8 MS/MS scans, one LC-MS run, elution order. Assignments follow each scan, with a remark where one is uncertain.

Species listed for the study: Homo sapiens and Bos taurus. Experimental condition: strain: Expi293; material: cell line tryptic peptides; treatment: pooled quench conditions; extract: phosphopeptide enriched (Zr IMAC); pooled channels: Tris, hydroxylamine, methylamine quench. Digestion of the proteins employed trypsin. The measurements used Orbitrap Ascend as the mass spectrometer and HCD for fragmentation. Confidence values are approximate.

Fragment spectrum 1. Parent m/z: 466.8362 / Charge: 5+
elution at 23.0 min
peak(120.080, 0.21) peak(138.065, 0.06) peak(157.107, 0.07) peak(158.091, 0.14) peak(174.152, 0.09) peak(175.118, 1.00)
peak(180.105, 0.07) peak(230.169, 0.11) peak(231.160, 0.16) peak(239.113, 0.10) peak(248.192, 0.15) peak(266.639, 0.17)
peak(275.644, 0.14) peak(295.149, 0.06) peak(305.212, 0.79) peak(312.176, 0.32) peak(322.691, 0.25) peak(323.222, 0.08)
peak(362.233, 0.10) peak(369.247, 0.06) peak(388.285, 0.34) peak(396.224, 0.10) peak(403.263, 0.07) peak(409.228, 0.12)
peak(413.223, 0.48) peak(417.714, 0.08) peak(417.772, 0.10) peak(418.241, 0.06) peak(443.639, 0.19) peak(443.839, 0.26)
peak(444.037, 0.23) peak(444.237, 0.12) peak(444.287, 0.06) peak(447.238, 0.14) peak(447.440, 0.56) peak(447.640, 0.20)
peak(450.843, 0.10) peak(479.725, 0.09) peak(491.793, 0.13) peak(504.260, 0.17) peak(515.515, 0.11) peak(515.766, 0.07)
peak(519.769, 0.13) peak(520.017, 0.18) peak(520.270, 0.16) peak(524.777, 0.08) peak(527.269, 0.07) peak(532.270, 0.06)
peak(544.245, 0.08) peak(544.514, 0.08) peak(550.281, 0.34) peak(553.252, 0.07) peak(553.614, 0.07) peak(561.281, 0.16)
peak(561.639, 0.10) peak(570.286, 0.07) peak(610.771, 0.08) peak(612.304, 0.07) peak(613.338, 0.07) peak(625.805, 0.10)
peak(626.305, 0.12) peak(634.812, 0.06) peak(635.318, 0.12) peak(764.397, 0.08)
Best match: (+304.21)-RNS(+79.97)FSENEK(+304.21)HTHR - very high
Mods: a TMTpro tag on the N-terminus, phosphorylation on S3 and a TMTpro tag on K9
Theoretical neutral mass: 2329.1574 Da
Backbone bonds with an ion: 7 of 12
Observed mass: 2329.145 Da
Residues the ladder does not order: N2-E6, N7-E8
Assignments: 120.080 [immonium F]; 157.107 [y1-H2O]; 158.091 [y1-NH3]; 175.118 [y1]; 231.160 [b1(2+)]; 239.113 [internal-HT]; 266.639 [y4-H2O(2+)]; 275.644 [y4(2+)]; 295.149 [y2-NH3]; 305.212 [cleaved tag]; 312.176 [y2]; 322.691 [b3-H3PO4(2+)]; 396.224 [b4-H3PO4(2+)]; 409.228 [y7(3+)]; 413.223 [y3]; 447.238 [precursor-H3PO4(5+)]; 479.725 [b5-H2O(2+)]; 491.793 [y5(2+)]; 504.260 [b6-H3PO4(2+)]; 532.270 [y4-H2O]; 544.245 [b6-H2O(2+)]; 550.281 [y4]; 553.252 [b6(2+)]; 561.281 [b7-H3PO4(2+)]; 613.338 [y7(2+)]; 625.805 [b8-H3PO4(2+)]; 626.305 [b8-H3PO4(2+) isotope]

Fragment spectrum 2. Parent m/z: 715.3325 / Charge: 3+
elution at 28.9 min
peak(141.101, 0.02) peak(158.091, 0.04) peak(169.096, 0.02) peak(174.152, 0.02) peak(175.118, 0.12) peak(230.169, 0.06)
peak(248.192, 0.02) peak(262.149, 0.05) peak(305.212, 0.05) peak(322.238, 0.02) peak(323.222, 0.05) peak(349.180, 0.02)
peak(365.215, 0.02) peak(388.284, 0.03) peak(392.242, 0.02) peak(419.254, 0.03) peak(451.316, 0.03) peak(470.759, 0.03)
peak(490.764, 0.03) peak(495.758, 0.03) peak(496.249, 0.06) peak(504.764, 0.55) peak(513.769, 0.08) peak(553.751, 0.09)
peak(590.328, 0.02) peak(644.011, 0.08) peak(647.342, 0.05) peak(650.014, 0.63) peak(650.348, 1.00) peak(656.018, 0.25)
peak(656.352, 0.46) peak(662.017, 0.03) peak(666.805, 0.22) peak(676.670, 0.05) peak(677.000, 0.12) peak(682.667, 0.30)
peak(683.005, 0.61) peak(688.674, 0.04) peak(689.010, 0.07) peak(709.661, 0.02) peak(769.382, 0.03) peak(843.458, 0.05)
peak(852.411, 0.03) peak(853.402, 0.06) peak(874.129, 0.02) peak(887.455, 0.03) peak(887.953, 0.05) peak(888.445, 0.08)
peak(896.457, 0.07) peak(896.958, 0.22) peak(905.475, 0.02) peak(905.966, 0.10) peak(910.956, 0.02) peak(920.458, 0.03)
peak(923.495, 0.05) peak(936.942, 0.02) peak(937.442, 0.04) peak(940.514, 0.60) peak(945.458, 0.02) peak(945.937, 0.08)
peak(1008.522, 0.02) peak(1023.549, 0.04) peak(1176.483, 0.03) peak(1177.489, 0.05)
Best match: (+304.21)-NHS(+79.97)GSRT(+79.97)PPVALNSSR - low; alternatively (+304.21)-NHSGS(+79.97)RT(+79.97)PPVALNSSR - low
Observed mass: 2142.976 Da
Assignments for the leading candidate: 158.091 [y1-NH3]; 175.118 [y1]; 262.149 [y2]; 305.212 [cleaved tag]; 349.180 [y3]; 365.215 [internal-PPVA]; 419.254 [b1]; 470.759 [y9(2+)]; 553.751 [b7-H3PO4(2+)]; 590.328 [y11-H3PO4(2+)]; 647.342 [y6]; 682.667 [precursor-H3PO4(3+)]; 683.005 [precursor-H3PO4(3+) isotope]; 709.661 [precursor-NH3(3+)]; 769.382 [b5-H3PO4]; 843.458 [y8]; 923.495 [y9-NH3]; 940.514 [y9]; 1023.549 [y10-H3PO4]

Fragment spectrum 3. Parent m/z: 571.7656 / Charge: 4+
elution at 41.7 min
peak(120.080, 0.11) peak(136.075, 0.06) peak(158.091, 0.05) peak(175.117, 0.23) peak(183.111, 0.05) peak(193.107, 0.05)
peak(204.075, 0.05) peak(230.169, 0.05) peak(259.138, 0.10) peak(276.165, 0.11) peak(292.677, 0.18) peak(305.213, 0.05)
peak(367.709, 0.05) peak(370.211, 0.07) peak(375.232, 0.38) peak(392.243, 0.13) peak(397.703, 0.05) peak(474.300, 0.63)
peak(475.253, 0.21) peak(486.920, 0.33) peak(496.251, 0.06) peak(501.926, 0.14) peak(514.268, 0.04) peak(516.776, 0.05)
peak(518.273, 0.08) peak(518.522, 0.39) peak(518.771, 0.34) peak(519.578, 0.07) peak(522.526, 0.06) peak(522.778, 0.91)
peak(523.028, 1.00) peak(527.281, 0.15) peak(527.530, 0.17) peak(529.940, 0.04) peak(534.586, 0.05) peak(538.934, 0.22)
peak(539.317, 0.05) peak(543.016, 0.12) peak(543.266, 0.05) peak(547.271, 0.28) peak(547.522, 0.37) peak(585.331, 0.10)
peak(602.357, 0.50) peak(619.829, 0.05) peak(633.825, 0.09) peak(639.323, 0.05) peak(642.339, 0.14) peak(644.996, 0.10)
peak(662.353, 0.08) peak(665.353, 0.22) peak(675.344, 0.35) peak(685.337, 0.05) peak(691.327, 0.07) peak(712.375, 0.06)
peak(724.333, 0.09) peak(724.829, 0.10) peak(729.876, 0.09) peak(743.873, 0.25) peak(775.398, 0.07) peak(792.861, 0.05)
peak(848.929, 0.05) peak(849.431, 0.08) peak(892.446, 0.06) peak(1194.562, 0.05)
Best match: (+304.21)-SFGS(+79.97)PNRAYT(+79.97)HQVVTR - high
Mods: a TMTpro tag on the N-terminus, phosphorylation on S4 and phosphorylation on T10
Theoretical neutral mass: 2283.0523 Da
Backbone bonds with an ion: 7 of 15
Observed mass: 2283.033 Da
Residues the ladder does not order: F2-T10
Assignments: 120.080 [immonium F]; 136.075 [immonium Y]; 158.091 [y1-NH3]; 175.117 [y1]; 259.138 [y2-NH3]; 276.165 [y2]; 292.677 [y5-H2O(2+)]; 305.213 [cleaved tag]; 370.211 [y6(2+)]; 375.232 [y3]; 392.243 [b1]; 474.300 [y4]; 516.776 [b7-H3PO4(2+)]; 547.271 [precursor-H3PO4(4+)]; 547.522 [precursor-H3PO4(4+) isotope]; 585.331 [y5-NH3]; 602.357 [y5]; 633.825 [b9-H3PO4(2+)]; 665.353 [b4-H3PO4]; 712.375 [y12-H3PO4(2+)]; 724.333 [b10-H3PO4(2+)]; 724.829 [b10-H3PO4(2+) isotope]; 792.861 [b11-H3PO4(2+)]

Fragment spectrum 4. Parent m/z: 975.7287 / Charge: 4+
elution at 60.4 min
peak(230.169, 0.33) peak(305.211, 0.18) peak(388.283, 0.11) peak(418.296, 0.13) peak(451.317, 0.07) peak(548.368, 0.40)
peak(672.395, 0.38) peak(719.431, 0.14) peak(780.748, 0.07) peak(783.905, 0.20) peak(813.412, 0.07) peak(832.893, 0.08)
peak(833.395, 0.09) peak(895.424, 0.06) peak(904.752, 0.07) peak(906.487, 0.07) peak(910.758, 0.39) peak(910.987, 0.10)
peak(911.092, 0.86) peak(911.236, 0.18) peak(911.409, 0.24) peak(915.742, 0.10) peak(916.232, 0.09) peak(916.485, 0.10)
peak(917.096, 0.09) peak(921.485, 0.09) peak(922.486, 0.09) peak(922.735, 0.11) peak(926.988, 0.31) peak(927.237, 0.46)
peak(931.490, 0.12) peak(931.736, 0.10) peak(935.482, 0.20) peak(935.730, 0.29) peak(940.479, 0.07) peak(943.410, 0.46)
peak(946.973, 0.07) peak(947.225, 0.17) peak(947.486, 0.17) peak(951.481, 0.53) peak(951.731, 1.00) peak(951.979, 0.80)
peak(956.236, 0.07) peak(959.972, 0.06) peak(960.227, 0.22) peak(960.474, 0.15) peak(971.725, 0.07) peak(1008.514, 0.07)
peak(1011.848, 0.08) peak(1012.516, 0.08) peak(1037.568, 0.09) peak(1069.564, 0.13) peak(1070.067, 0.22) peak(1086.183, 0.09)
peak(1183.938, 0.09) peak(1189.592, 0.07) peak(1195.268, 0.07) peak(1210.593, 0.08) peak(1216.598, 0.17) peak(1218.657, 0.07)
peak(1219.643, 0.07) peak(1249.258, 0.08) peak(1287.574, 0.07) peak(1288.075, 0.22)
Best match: (+304.21)-LNAS(+79.97)PAAREEATS(+79.97)PGAK(+304.21)DM(+15.99)PLSSDGNPK(+304.21) - moderate; alternatively (+304.21)-LNAS(+79.97)PAAREEAT(+79.97)SPGAK(+304.21)DM(+15.99)PLSSDGNPK(+304.21) - very low
Observed mass: 3898.886 Da
Assignments for the leading candidate: 305.211 [cleaved tag]; 418.296 [b1]; 451.317 [y1]; 548.368 [y2]; 672.395 [b4-H3PO4]; 719.431 [y4]; 832.893 [b13-H3PO4(2+)]; 833.395 [b13-H3PO4(2+) isotope]; 921.485 [y6]; 922.486 [y6 isotope]; 1008.514 [y7]; 1012.516 [y14-NH3(2+)]; 1037.568 [y15-CH4SO(2+)]; 1069.564 [y15(2+)]; 1070.067 [y15(2+) isotope]; 1210.593 [b17(2+)]; 1218.657 [y9]

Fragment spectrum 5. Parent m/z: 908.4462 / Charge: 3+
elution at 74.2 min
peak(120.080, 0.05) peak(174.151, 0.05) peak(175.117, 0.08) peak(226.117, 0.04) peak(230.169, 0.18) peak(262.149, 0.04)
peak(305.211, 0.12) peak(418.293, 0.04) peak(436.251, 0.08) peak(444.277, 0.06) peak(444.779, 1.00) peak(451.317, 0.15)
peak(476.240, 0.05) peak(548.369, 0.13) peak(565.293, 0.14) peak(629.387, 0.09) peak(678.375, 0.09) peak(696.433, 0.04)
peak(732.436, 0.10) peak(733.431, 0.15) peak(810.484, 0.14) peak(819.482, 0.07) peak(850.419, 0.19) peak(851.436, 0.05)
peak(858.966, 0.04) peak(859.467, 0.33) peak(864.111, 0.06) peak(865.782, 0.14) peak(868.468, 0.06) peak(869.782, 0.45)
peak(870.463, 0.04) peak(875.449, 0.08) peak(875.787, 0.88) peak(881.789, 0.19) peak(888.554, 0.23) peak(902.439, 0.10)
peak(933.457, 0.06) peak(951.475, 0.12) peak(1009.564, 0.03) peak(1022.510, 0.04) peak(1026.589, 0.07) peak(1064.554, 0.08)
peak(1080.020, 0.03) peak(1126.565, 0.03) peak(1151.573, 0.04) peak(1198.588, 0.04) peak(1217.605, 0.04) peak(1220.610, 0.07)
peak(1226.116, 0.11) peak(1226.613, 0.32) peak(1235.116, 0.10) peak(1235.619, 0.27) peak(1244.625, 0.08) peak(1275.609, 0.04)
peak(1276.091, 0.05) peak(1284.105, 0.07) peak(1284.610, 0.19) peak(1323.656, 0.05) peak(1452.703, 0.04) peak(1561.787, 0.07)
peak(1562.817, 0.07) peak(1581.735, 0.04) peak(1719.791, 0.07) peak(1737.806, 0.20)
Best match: (+304.21)-MEIGDTLSTAEESS(+79.97)PPK(+304.21)SR - high; alternatively (+304.21)-MEIGDTLSTAEES(+79.97)SPPK(+304.21)SR - very low
Mods: a TMTpro tag on the N-terminus, phosphorylation on S14 and a TMTpro tag on K17
Theoretical neutral mass: 2722.3382 Da
Backbone bonds with an ion: 13 of 18
Observed mass: 2722.317 Da
Residues the ladder does not order: G4-D5, T9-A10, S13-S14, P15-K17
Assignments for the leading candidate: 175.117 [y1]; 262.149 [y2]; 305.211 [cleaved tag]; 436.251 [b1]; 444.779 [y5(2+)]; 565.293 [b2]; 678.375 [b3]; 850.419 [b5]; 875.787 [precursor-H3PO4(3+)]; 888.554 [y5]; 902.439 [precursor-H2O(3+)]; 933.457 [b6-H2O]; 951.475 [b6]; 1064.554 [b7]; 1080.020 [y17(2+)]; 1151.573 [b8]; 1226.116 [b18-H3PO4(2+)]; 1226.613 [b18-H3PO4(2+) isotope]; 1323.656 [b10]; 1452.703 [b11]; 1561.787 [y12-H3PO4]; 1581.735 [b12]; 1737.806 [b14-H3PO4]

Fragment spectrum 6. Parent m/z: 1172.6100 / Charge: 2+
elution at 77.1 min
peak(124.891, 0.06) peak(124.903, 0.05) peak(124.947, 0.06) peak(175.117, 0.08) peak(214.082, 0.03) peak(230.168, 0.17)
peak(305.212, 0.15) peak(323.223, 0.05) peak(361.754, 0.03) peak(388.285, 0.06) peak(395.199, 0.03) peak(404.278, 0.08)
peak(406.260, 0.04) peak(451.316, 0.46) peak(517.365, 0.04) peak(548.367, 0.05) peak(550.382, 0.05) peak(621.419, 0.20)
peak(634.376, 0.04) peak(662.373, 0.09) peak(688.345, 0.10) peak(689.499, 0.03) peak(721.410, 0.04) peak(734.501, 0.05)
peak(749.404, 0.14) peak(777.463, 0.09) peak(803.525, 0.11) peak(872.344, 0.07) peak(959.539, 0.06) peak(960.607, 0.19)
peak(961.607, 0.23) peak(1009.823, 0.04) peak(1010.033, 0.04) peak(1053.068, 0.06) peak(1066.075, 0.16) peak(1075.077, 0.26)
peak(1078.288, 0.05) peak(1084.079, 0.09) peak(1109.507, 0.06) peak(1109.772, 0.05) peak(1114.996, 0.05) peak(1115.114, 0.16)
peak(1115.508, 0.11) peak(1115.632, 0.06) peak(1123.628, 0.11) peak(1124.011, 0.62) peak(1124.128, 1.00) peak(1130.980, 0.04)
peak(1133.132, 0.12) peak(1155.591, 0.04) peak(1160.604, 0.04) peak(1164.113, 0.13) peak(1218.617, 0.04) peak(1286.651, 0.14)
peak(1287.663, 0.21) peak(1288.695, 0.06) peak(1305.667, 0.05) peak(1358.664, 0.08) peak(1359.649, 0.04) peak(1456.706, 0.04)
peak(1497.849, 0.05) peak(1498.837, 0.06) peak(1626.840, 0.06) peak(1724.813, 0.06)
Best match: (+304.21)-TQQSPISNGS(+79.97)PELGIK(+304.21) - high
Mods: a TMTpro tag on the N-terminus, phosphorylation on S10 and a TMTpro tag on K16
Theoretical neutral mass: 2343.2332 Da
Backbone bonds with an ion: 8 of 15
Observed mass: 2343.205 Da
Residues the ladder does not order: P5-I6, S7-N8, G9-E12, G14-I15
Assignments: 305.212 [cleaved tag]; 406.260 [b1]; 451.316 [y1]; 621.419 [y3]; 634.376 [a3]; 662.373 [b3]; 721.410 [a4]; 734.501 [y4]; 749.404 [b4]; 959.539 [b6]; 1123.628 [precursor-H3PO4(2+)]; 1160.604 [b8]; 1286.651 [b10-H3PO4]; 1287.663 [b10-H3PO4 isotope]; 1497.849 [y12-H3PO4]

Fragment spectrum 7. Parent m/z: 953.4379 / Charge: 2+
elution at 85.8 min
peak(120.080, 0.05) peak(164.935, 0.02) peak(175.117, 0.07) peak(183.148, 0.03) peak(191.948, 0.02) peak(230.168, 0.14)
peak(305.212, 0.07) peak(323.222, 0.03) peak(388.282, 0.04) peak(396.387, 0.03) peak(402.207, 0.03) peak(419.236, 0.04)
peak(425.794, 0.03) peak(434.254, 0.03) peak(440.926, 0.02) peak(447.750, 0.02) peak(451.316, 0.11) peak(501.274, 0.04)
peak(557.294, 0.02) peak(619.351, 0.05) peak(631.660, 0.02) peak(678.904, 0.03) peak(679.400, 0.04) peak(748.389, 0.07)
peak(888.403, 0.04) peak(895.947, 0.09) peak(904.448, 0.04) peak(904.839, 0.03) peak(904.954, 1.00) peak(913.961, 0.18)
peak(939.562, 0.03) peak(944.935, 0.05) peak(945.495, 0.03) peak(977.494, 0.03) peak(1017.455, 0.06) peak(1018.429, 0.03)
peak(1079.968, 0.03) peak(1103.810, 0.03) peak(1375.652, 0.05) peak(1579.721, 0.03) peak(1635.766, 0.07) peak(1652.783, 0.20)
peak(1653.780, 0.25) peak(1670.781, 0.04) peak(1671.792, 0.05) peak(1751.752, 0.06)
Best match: (+304.21)-ESQNS(+79.97)LDESLPFR - moderate; alternatively (+304.21)-ES(+79.97)QNSLDESLPFR - very low
Observed mass: 1904.861 Da
Assignments for the leading candidate: 120.080 [immonium F]; 175.117 [y1]; 305.212 [cleaved tag]; 402.207 [y3-NH3]; 419.236 [y3]; 434.254 [b1]; 619.351 [y5]; 748.389 [y6]; 904.448 [precursor-H3PO4(2+)]; 944.935 [precursor-NH3(2+)]; 945.495 [b6-H3PO4]

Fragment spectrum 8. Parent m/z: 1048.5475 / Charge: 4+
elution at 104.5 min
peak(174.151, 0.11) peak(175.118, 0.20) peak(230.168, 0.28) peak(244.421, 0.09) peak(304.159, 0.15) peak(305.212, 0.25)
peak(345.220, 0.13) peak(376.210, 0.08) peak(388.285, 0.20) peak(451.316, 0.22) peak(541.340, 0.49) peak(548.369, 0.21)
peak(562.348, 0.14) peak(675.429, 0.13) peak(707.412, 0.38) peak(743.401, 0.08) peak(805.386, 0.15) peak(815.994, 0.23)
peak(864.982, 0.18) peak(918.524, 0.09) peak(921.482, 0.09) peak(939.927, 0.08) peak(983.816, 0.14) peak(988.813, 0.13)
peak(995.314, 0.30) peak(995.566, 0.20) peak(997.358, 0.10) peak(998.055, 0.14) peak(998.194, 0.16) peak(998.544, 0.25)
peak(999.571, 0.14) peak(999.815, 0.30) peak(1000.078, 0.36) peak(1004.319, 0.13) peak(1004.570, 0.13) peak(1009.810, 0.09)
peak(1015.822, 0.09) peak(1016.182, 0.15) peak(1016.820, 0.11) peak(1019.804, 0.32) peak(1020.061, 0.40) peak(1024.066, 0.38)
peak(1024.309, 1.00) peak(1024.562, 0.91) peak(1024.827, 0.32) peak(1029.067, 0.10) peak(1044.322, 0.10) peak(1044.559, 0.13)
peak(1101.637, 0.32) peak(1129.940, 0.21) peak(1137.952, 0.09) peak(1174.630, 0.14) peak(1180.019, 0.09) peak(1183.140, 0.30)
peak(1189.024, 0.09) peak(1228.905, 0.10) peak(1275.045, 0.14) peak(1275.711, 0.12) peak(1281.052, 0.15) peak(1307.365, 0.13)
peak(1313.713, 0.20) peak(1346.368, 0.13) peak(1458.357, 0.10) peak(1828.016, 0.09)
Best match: (+304.21)-TGVLNENTVSAGK(+304.21)DLSTS(+79.97)PK(+304.21)PSPIPS(+79.97)PVLGR - moderate; alternatively (+304.21)-TGVLNENTVSAGK(+304.21)DLS(+79.97)TSPK(+304.21)PSPIPS(+79.97)PVLGR - very low; alternatively (+304.21)-TGVLNENT(+79.97)VSAGK(+304.21)DLSTSPK(+304.21)PSPIPS(+79.97)PVLGR - very low
Observed mass: 4190.161 Da
Assignments for the leading candidate: 175.118 [y1]; 305.212 [cleaved tag]; 345.220 [y3]; 541.340 [y5]; 562.348 [b3]; 675.429 [b4]; 707.412 [y7-H3PO4]; 805.386 [y7]; 815.994 [y13-H3PO4(2+)]; 864.982 [y13(2+)]; 918.524 [b6]; 998.055 [b14(2+)]; 998.194 [b20(3+)]; 1004.570 [y10-H3PO4]; 1024.066 [precursor-H3PO4(4+)]; 1024.309 [precursor-H3PO4(4+) isotope]; 1024.562 [precursor-H3PO4(4+) 2nd isotope]; 1101.637 [y11-H3PO4]; 1183.140 [b18-H3PO4(2+)]